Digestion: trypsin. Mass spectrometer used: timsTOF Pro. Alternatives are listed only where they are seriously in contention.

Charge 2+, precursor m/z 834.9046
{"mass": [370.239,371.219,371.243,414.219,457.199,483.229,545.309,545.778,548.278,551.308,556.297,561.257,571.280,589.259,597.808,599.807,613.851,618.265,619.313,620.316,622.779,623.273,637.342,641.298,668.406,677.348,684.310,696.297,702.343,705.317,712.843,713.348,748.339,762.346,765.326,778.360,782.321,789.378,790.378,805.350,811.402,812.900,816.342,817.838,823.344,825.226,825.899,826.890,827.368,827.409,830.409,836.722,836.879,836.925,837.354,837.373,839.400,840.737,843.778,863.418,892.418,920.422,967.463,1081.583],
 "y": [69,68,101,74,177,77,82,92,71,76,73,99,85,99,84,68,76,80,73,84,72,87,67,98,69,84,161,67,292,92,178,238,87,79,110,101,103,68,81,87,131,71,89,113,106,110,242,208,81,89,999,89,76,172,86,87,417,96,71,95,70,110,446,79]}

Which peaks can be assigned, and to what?
y3-H2O 370.239 | y3-NH3 371.219 | b4-H2O 457.199 | y4 548.278 | b10^2 561.257 | b5 589.259 | y10^2 597.808 | y5 619.313 | b11^2 641.298 | PNAC[Carbamidomethyl]QI internal 684.310 | b12-H2O^2 696.297 | b6 702.343 | b12^2 705.317 | y12^2 712.843 | y12^2 isotope 713.348 | y13^2 778.360 | a7 811.402 | parent-H2O^2 825.899 | y7 830.409 | b7 839.400 | y8 967.463

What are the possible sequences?
* LMTENIHPNAC[Carbamidomethyl]QIK (very high)

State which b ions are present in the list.
b5, b6, b7, b10, b11 and b12.

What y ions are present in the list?
y4, y5, y7, y8, y10, y12 and y13.